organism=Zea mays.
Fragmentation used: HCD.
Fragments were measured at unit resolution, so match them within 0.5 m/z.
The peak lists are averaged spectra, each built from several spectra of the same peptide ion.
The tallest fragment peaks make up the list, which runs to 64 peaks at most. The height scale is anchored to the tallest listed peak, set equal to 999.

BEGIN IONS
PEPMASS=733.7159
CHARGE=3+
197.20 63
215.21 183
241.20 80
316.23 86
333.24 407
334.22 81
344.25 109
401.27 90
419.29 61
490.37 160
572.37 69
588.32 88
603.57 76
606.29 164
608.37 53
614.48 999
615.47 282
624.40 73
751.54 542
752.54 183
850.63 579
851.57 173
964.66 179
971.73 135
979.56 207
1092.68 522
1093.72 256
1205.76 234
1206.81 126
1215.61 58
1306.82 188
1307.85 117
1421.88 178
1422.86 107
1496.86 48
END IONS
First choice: VSAIEDYDTLELVHPAIWK [98%]
Modifications: none
Monoisotopic mass: 2198.1259 Da
Matched intensity: 72%
Assignments: 333.24 = y2 +WK, 614.48 = y5 +PAI, 751.54 = y6 +H, 850.63 = y7 +V, 1092.68 = y9 +EL, 1205.76 = y10 +L, 603.57 = y10^2+, 1306.82 = y11 +T, 1421.88 = y12 +D, 971.73 = y16^2+, 316.23 = y2-17, 241.20 = b3-17, 752.54 = y6 isotope, 851.57 = y7 isotope, 1093.72 = y9 isotope, 1206.81 = y10 isotope, 1307.85 = y11 isotope, 1422.86 = y12 isotope